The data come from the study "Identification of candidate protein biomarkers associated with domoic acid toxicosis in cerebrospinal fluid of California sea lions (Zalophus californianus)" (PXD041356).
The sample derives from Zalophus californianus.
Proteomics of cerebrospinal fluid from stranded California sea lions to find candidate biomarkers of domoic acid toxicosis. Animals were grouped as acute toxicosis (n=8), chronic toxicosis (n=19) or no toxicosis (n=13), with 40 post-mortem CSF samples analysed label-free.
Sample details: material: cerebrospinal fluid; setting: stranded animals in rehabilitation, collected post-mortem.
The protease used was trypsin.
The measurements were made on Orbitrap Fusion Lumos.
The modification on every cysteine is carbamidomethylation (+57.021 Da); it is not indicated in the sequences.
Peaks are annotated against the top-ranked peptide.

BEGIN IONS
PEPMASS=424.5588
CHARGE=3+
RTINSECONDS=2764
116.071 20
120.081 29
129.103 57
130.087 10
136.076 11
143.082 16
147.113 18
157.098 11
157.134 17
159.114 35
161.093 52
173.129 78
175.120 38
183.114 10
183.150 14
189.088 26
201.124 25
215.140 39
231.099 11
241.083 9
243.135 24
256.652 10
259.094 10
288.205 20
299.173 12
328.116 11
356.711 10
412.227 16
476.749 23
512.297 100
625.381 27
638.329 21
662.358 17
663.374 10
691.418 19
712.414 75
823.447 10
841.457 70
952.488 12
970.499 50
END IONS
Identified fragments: 175.120: y1 +R, 288.205: y2 +L, 512.297: y4 +SH, 256.652: y4++, 625.381: y5 +I, 712.414: y6 +S, 356.711: y6++, 841.457: y7 +E, 970.499: y8 +E, 189.088: b2 +TS, 823.447: y7-H2O, 412.227: y7-H2O++, 952.488: y8-H2O, 476.749: y8-H2O++, 161.093: a2, 173.129: internal SL-CO, 183.114: internal SL-H2O, 201.124: internal SL, 215.140: internal LE-CO, 231.099: internal EE-CO, 241.083: internal EE-H2O, 243.135: internal LE, 259.094: internal EE
Potential peptides: {"TSLEESISHLR": "almost certain"}
Modifications: none
Theoretical neutral mass: 1270.6517 Da
Share of listed intensity explained: 69%
Source protein: MICOS complex subunit (APOO, A0A6J2EF29)
Position in protein: 58-68
Observed mass: 1270.655 Da
Residues the ladder does not order: T1-S2, S8-H9